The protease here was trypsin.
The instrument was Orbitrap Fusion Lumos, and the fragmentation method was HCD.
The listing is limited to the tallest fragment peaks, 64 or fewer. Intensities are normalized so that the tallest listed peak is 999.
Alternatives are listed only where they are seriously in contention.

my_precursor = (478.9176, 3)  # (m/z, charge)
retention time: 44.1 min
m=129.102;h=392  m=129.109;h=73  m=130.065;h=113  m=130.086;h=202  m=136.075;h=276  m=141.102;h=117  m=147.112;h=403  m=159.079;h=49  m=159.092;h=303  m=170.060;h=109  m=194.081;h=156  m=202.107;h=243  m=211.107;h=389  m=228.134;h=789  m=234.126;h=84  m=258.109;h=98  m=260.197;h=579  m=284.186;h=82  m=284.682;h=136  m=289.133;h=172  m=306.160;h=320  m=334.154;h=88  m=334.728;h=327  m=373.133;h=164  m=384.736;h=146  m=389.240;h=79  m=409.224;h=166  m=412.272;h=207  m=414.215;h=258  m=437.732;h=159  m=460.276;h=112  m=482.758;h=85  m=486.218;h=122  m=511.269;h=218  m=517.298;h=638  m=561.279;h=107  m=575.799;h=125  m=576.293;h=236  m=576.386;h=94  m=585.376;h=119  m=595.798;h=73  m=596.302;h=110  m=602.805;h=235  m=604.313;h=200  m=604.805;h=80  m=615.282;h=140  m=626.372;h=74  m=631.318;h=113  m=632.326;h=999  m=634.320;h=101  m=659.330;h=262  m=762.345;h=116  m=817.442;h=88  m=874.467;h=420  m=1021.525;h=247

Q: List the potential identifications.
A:
1. VQWFK[+114.0429]DGAEIK [very high]

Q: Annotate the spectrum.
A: 632.326 y6+ | 228.134 b2+ | 517.298 y5+ | 260.197 y2+ | 874.467 y7+ | 147.112 y1+ | 129.102 y1-H2O+ | 211.107 b2-NH3+ | 306.160 int WF-CO | 159.092 imm(W) | 659.330 y10-H2O++ | 414.215 b3+ | 1021.525 y8+ | 576.293 int WFK[+114.0429] | 511.269 y8++ | 130.086 y1-NH3+ | 604.313 y9++ | 373.133 int DGAE | 437.732 y7++ | 460.276 y4+ | 561.279 b4+ | 258.109 int GAE | 334.154 int WF | 389.240 y3+ | 595.798 y9-NH3++

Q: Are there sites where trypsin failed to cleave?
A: None present.

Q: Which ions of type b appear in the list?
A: b2, b3 and b4.